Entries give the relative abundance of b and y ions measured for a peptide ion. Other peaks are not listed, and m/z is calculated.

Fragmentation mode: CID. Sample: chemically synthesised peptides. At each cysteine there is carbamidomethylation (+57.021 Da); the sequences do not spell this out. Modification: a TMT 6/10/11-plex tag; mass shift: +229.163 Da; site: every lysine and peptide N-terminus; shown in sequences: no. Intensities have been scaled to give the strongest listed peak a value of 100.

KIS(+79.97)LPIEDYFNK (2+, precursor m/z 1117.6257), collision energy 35
> 376.276 8 <y1>
> 490.319 5 <y2>
> 587.428 22 <b1>
> 637.387 4 <y3>
> 684.374 2 <y9²⁺>
> 700.512 13 <b2>
> 717.904 1 <b8²⁺>
> 799.436 1 <b9²⁺>
> 800.450 46 <y4>
> 824.415 3 <y11²⁺>
> 915.477 11 <y5>
> 929.991 100 <b11²⁺>
> 980.595 5 <b4>
> 1044.520 6 <y6>
> 1077.647 35 <b5>
> 1190.731 2 <b6>
> 1254.657 34 <y8>
> 1319.774 5 <b7>
> 1367.741 17 <y9>
> 1434.801 17 <b8>
> 1534.739 4 <y10>
> 1597.864 2 <b9>
> 1647.823 3 <y11>

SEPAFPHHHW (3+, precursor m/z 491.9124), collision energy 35
> 205.097 9 <y1>
> 240.111 1 <y3²⁺>
> 308.641 10 <y4²⁺>
> 317.202 1 <b1>
> 342.156 11 <y2>
> 357.167 56 <y5²⁺>
> 430.701 27 <y6²⁺>
> 446.245 25 <b2>
> 466.220 6 <y7²⁺>
> 479.215 14 <y3>
> 498.261 4 <b7²⁺>
> 514.746 25 <y8²⁺>
> 543.298 3 <b3>
> 566.790 26 <b8²⁺>
> 579.267 1 <y9²⁺>
> 614.335 100 <b4>
> 616.274 19 <y4>
> 635.320 66 <b9²⁺>
> 713.327 40 <y5>
> 761.403 31 <b5>
> 858.456 5 <b6>
> 860.395 7 <y6>
> 995.515 1 <b7>

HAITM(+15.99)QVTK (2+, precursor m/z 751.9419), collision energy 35
> 326.703 3 <b4²⁺>
> 352.729 5 <y4²⁺>
> 367.229 67 <b1>
> 376.276 85 <y1>
> 400.220 2 <b5²⁺>
> 438.266 89 <b2>
> 464.250 7 <b6²⁺>
> 477.323 62 <y2>
> 533.312 4 <y7²⁺>
> 551.350 100 <b3>
> 564.308 22 <b8²⁺>
> 568.831 8 <y8²⁺>
> 576.392 23 <y3>
> 652.398 39 <b4>
> 704.450 77 <y4>
> 799.433 17 <b5>
> 851.486 19 <y5>
> 927.492 22 <b6>
> 952.534 85 <y6>
> 1026.560 42 <b7>
> 1065.618 60 <y7>
> 1127.608 27 <b8>
> 1136.655 74 <y8>

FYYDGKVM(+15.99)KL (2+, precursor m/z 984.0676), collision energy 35
> 377.239 4 <b1>
> 489.360 2 <y2>
> 540.302 6 <b2>
> 575.375 34 <y6²⁺>
> 632.889 2 <y7²⁺>
> 636.395 3 <y3>
> 703.365 5 <b3>
> 714.420 2 <y8²⁺>
> 735.464 2 <y4>
> 739.891 5 <b8²⁺>
> 795.952 7 <y9²⁺>
> 818.392 100 <b4>
> 875.414 3 <b5>
> 918.520 21 <b9²⁺>
> 1149.743 55 <y6>
> 1232.672 4 <b6>
> 1264.770 4 <y7>
> 1331.740 6 <b7>
> 1427.833 5 <y8>
> 1478.775 2 <b8>
> 1590.897 3 <y9>